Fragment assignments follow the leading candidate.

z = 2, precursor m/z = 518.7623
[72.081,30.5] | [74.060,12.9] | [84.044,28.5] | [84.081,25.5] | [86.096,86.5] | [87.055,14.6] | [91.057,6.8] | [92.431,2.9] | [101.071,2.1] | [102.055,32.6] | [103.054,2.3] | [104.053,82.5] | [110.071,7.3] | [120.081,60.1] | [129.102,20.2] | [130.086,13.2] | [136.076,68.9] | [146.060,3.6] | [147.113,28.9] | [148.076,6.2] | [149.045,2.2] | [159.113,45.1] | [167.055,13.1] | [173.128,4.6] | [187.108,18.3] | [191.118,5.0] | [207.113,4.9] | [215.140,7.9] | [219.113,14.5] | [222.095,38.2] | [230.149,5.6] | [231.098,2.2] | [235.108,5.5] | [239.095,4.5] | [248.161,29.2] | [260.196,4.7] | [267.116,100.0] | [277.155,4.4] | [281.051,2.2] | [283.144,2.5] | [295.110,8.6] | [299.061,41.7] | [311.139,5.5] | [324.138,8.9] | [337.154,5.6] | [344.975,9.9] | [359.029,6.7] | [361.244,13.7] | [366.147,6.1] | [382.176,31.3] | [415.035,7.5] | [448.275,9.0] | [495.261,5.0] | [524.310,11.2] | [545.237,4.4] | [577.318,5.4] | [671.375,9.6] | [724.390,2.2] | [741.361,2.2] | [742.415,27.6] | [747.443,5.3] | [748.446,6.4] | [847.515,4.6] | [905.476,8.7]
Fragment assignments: 74.060 -> imm(T), 84.081 -> imm(K-17), 86.096 -> imm(L/I), 104.053 -> imm(M), 120.081 -> imm(F), 129.102 -> y1-18, 130.086 -> y1-17, 136.076 -> imm(Y), 147.113 -> y1, 191.118 -> internal-AF-28, 207.113 -> internal-YA-28, 215.140 -> internal-IT, 219.113 -> internal-AF, 230.149 -> y2-18, 235.108 -> internal-YA, 248.161 -> y2, 267.116 -> a2, 277.155 -> internal-YI, 283.144 -> internal-FY-28, 295.110 -> b2, 311.139 -> internal-FY, 361.244 -> y3, 366.147 -> b3, 382.176 -> internal-YAF, 495.261 -> internal-AFYI, 524.310 -> y4, 545.237 -> internal-YAFY, 671.375 -> y5, 742.415 -> y6, 905.476 -> y7
Assignment: MYAFYITK (confidence 0.99)
Mods: none | Precursor mass error: +0.1 ppm | Backbone bonds with an ion: 7 of 7 | Taxon: Helicobacter pylori | Neutral mass: 1035.510 Da | Stretches of unproven order: none

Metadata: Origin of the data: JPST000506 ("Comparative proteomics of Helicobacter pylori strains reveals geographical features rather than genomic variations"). Recorded for this sample: organism: Helicobacter pylori. The peptides result from digestion with trypsin.